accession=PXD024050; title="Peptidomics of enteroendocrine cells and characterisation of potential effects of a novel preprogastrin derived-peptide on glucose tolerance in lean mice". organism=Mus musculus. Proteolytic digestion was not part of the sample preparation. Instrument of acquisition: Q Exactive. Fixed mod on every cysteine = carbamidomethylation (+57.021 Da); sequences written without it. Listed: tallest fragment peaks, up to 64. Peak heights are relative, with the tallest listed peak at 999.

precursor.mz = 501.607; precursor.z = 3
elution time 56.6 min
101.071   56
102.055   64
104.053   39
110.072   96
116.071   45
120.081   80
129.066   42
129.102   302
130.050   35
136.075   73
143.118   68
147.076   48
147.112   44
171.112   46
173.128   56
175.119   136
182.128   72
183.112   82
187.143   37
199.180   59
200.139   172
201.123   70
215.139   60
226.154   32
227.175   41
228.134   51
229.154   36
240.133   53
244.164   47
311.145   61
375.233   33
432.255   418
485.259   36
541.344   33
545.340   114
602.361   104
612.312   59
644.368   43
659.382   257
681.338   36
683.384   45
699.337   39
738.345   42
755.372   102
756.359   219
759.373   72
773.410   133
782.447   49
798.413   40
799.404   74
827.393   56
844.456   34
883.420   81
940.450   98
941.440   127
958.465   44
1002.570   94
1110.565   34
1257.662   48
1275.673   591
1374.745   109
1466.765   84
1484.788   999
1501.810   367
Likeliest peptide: QVSRTSGGAGGLGSLR
Probability correct: 0.99
Modifications: none; Molecular formula: C60H107N23O22; Calculated mass: 1501.7961 Da; Bond coverage: 9 of 15; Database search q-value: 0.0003; Protein's organism: Mus musculus; Neutral mass: 1501.799 Da; Residues the ladder does not order: S3-S6, G7-A9, S14-L15
Peak annotations: a1 at 101.07 | internal GA at 129.07 | internal GL-CO at 143.12 | internal GL at 171.11 | internal SL-CO at 173.13 | y1 at 175.12 | internal SL-H2O at 183.11 | a2 at 200.14 | internal SL at 201.12 | b2 at 228.13 | y3 at 375.23 | y4 at 432.26 | y5 at 545.34 | y6 at 602.36 | y7 at 659.38 | b7-NH3 at 699.34 | b8-H2O at 755.37 | b8-NH3 at 756.36 | b9-NH3 at 827.39 | y10 at 844.46 | b11-H2O at 940.45 | b11-NH3 at 941.44 | b11 at 958.47 | b13-H2O at 1110.57 | y14-H2O at 1257.66 | y14 at 1275.67 | y15 at 1374.75